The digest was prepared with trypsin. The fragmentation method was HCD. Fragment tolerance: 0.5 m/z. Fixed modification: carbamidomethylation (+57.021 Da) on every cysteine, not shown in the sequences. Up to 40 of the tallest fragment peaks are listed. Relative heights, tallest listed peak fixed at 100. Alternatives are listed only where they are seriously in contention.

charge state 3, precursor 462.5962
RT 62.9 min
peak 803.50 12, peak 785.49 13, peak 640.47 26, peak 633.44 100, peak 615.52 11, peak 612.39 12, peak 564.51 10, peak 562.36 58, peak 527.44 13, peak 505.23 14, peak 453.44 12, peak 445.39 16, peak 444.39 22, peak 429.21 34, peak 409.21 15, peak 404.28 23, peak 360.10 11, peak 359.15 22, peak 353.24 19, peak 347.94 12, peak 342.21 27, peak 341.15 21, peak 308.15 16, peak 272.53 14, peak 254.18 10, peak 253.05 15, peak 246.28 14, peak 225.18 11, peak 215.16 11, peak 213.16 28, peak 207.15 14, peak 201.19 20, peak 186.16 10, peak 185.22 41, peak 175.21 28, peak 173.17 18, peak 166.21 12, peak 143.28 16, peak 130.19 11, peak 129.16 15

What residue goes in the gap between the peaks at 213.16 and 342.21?
The distance between the peaks is 129.05, which fits the residue mass of glutamate (E), 129.04.

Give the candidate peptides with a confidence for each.
VIELQGIAGTSAAR, probability 99%

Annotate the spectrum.
- y1, 175.21
- y2, 246.28
- y4, 404.28
- y5, 505.23
- y6, 562.36
- y7, 633.44
- y9, 803.50
- b2, 213.16
- b3, 342.21
- b6, 640.47
- a2, 185.22

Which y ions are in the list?
y1, y2, y4, y5, y6, y7 and y9.

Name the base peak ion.
The peak at m/z 633.44 is the ion y7, which here means the last 7 residues (AGTSAAR), charge 1+.

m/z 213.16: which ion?
The annotation at m/z 213.16 is b2, which stands for the first 2 residues (VI), charge 1+.

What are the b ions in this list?
b2, b3 and b6.